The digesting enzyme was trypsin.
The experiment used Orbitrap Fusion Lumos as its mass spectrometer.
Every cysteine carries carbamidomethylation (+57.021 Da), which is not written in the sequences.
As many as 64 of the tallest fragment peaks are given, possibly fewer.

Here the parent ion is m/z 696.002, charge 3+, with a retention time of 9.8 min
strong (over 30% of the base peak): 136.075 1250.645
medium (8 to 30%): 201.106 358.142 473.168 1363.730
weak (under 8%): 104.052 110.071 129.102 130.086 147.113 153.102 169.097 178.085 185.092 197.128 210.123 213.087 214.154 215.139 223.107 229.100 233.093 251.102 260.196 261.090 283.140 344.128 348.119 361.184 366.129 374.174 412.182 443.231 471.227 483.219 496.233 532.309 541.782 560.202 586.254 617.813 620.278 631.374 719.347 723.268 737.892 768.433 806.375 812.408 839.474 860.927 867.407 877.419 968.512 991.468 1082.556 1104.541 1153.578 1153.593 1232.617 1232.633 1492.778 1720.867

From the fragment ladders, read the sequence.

For precursor m/z 696.002 and charge 3+: neutral mass 2084.984 Da.

y series (read from the C-terminus; start 19.018, water plus a proton):
y1 147.113: +128.095 = K
y2 260.196: +113.083 = L/I
y ion 532.309: +272.113 = a gap, left open
y ion 631.374: +99.065 = V
y ion 768.433: +137.059 = H
y ion 839.474: +71.041 = A
y ion 968.512: +129.038 = E
y ion 1082.556: +114.044 = N
y ion 1153.593: +71.037 = A
y ion 1250.645: +97.052 = P
y ion 1363.730: +113.085 = L/I
y ion 1492.778: +129.048 = E
y ion 1720.867: +228.089 = a gap that fits M + P, or N + N (order open)
What is left from the last y ion to MH+: 365.12 = a gap, left open

b ions, from the N-terminus, starting at a proton (1.007):
b2 251.102: +250.095 = a gap that fits S + Y (order open)
b3 366.129: +115.027 = D
b ion 723.268: +357.139 = a gap, left open

Reading, N- to C-terminus: <250.095>D<228.089>ELPANEAHV<272.113>LK (unresolved stretches are given as masses). Any L could be I.

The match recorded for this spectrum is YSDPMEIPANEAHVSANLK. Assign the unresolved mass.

YS weighs 250.095, for the gap of 250.095.
PM weighs 228.093, for the gap of 228.089.
SAN weighs 272.112, for the gap of 272.113.
Its calculated mass is 2084.984 Da, and the precursor gives 2084.984.

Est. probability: 99%
Explained peaks: y12 at 1250.65, imm(Y) at 136.08, int. PME at 358.14, y13 at 1363.73, int. DPME at 473.17, int. PM-CO at 201.11, int. PM at 229.10, y5 at 532.31, y6 at 631.37, a2 at 223.11, int. PMEI at 471.23, y8 at 839.47, y16 at 1720.87, y7 at 768.43, int. ME at 261.09, int. PANEAH at 620.28, y12-H2O at 1232.63, b2 at 251.10, b3-H2O at 348.12, b2-H2O at 233.09, y1 at 147.11, y14 at 1492.78, y10 at 1082.56, y11 at 1153.59, y1-H2O at 129.10, imm(H) at 110.07, b3 at 366.13, int. DP at 213.09, int. DP-CO at 185.09, imm(M) at 104.05, int. PAN at 283.14, int. PANEA at 483.22, b6 at 723.27, int. DPM at 344.13, y2 at 260.20, y15^2 at 812.41, int. PA at 169.10, y10^2 at 541.78, y1-NH3 at 130.09, int. MEI at 374.17, int. PANE at 412.18, y9 at 968.51, y16^2 at 860.93, y14-H2O^2 at 737.89